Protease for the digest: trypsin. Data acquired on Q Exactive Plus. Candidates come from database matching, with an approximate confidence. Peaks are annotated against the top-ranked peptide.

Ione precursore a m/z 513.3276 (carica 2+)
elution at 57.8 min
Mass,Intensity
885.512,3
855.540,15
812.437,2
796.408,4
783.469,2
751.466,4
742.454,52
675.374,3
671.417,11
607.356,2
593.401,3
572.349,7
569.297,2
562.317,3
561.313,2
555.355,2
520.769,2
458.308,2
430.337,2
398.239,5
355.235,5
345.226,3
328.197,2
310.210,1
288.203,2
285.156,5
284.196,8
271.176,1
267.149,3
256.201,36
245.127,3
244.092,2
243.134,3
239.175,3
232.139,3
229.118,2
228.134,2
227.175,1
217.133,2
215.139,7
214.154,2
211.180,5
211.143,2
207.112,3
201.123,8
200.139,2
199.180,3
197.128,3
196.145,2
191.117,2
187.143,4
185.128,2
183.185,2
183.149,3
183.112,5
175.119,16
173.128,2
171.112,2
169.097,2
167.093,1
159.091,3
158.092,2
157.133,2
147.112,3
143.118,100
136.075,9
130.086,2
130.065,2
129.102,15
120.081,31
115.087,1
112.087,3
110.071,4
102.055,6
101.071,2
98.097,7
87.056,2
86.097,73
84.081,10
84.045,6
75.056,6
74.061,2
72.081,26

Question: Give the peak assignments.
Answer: 175.119 is y1+ +R, 232.139 is y2+ +G, 345.226 is y3+ +L, 458.308 is y4+ +I, 572.349 is y5+ +N, 671.417 is y6+ +V, 742.454 is y7+ +A, 855.540 is y8+ +L, 171.112 is b1+ +[+57.0215]-I, 284.196 is b2+ +L, 355.235 is b3+ +A, 158.092 is y1-NH3+, 328.197 is y3-NH3+, 143.118 is a1+, 256.201 is a2+, 157.133 is internal-LA-CO, 185.128 is internal-LA, 199.180 is internal-IL-CO, 200.139 is internal-NI-CO, 227.175 is internal-IL, 228.134 is internal-NI, 285.156 is internal-AVN, 398.239 is internal-LAVN, 72.081 is imm V, 86.097 is imm L/I, 87.056 is imm N, 112.087 is imm R-NH3

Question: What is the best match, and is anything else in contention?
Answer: [+57.0215]-ILAVNILGR
Assignment confidence: 90%
Not ruled out: none close